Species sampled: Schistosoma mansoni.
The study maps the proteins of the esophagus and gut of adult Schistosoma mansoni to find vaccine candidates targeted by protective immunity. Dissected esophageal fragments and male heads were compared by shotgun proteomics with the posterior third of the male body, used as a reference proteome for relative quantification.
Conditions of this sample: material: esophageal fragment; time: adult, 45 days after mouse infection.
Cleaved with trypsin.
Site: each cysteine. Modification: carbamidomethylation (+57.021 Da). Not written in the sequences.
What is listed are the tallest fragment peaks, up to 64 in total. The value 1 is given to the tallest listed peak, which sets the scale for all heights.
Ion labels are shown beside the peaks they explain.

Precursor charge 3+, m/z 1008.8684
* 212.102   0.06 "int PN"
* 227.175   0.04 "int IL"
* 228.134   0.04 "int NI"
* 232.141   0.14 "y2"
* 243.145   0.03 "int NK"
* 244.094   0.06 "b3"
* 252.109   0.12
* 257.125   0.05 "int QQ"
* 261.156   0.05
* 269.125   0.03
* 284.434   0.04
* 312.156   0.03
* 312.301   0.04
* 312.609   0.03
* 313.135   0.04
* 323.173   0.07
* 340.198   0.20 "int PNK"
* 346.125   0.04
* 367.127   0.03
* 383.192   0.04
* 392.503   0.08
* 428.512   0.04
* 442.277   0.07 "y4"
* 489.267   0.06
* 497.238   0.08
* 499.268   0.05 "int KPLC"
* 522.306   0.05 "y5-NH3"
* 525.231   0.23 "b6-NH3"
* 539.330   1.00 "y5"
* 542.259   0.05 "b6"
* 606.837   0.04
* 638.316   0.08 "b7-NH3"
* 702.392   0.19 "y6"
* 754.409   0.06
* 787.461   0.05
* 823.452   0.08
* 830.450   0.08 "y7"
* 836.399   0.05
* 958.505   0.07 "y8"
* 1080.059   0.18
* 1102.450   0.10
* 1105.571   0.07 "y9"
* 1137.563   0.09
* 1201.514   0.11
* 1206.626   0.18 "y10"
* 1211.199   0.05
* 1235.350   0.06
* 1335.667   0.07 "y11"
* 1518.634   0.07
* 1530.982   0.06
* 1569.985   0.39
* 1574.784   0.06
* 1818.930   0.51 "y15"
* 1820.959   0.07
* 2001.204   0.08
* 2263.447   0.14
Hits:
1. GDAANILLVPNKPLCLETFQQYPPLGR: high, 90%
Mods: only the fixed ones
Formula: C137H218N36O39S
Matched intensity: 56%
Backbone bonds with an ion: 12 of 26
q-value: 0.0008
Neutral mass: 3023.583 Da
Specificity: one end was not made by the enzyme
Residues whose order the peaks leave open: G1-A3, A4-I6, L7-K12, P13-L16, P24-L25, G26-R27